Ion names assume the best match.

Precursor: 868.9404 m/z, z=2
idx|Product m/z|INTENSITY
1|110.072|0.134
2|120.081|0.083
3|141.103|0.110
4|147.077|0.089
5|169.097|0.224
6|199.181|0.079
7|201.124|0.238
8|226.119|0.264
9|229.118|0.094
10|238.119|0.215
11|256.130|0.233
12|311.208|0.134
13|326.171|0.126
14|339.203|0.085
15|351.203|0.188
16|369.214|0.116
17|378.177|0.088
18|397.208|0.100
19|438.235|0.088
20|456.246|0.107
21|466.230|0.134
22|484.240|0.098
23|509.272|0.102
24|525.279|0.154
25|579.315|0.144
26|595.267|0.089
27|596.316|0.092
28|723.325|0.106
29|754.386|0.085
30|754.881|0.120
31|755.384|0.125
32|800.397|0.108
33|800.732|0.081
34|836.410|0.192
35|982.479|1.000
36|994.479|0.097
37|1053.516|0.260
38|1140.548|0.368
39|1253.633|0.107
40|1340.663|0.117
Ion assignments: {"147.08": "y1", "525.28": "y4", "596.32": "y5", "754.39": "y7", "982.48": "y9", "1053.52": "y10", "1140.55": "y11", "1253.63": "y12", "1340.66": "y13", "754.88": "y15++", "229.12": "b2", "326.17": "b3", "397.21": "b4", "484.24": "b5", "466.23": "b5-H2O", "579.32": "b6-H2O", "201.12": "a2", "369.21": "a4", "456.25": "a5", "141.10": "PA-CO internal", "169.10": "PA internal", "238.12": "PAS-H2O internal", "256.13": "PAS internal", "595.27": "PMSAAH internal", "110.07": "H immonium", "755.38": "y15++ M+1"}
What it could be: {"DLPASLSAPMSAAHQLQ": 0.99}
Elemental formula: C74H121N21O25S
Monoisotopic mass: 1735.8563 Da
Precursor error: +5.7 ppm
Share of listed intensity explained: 73%
Backbone bonds with an ion: 11 of 16
Protein match: Atrophin-1 (ATN1, P54259)
Location: 1125-1141
Protein's organism: Homo sapiens
Precursor neutral mass: 1735.866 Da
Order taken from the database: D1-L2, P9-M10, S11-A12, H14-L16

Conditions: The origin of the sample is Homo sapiens. Recorded for this sample: strain: U2OS; material: cells; method: Q Exactive HF. Fragmentation was carried out by HCD.